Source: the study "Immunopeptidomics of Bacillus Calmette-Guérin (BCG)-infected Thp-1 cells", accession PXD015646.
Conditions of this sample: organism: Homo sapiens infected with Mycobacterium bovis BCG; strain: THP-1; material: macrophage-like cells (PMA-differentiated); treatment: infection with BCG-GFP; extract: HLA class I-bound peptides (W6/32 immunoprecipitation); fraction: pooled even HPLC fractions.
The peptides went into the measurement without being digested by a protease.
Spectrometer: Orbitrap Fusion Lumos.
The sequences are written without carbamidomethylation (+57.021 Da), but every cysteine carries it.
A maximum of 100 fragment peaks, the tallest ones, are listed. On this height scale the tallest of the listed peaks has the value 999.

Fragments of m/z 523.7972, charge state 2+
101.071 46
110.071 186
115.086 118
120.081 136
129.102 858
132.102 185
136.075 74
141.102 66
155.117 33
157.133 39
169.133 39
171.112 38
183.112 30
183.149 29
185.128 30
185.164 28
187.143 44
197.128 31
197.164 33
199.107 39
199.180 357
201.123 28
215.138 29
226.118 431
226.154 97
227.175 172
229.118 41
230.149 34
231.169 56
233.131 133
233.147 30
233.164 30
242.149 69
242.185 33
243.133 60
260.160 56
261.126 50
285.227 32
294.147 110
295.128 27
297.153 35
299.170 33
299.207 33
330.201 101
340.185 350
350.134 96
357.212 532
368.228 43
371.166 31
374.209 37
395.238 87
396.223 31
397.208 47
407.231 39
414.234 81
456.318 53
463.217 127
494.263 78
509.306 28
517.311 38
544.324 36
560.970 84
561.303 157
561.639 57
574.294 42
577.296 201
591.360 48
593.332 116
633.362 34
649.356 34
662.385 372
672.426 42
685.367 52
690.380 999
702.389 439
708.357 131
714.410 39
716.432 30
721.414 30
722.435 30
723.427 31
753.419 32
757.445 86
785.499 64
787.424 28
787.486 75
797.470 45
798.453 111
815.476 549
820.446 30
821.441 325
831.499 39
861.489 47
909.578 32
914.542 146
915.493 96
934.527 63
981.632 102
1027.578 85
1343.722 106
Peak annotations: y1 +L = 132.102 | y2 +Q = 260.160 | y3 +P = 357.212 | y5 +YI = 633.362 | b3 +KVA = 299.207 | b4 +D = 414.234 | b5 +Y = 577.296 | b6 +I = 690.380 | b8 +PQ = 915.493 | y2-H2O = 242.149 | y2-NH3 = 243.133 | y3-NH3 = 340.185 | b4-H2O = 396.223 | b4-NH3 = 397.208 | b4-NH3++ = 199.107 | a6 = 662.385 | ADY internal = 350.134 | YIP internal = 374.209 | ADYI internal = 463.217 | Imm-Q = 101.071 | Imm-Y = 136.075
Ranked matches:
1. KVADYIPQL	99%
Formula: C49H79N11O14; Monoisotopic mass: 1045.5808 Da; Error: -0.9 ppm; Backbone bonds with an ion: 6 of 8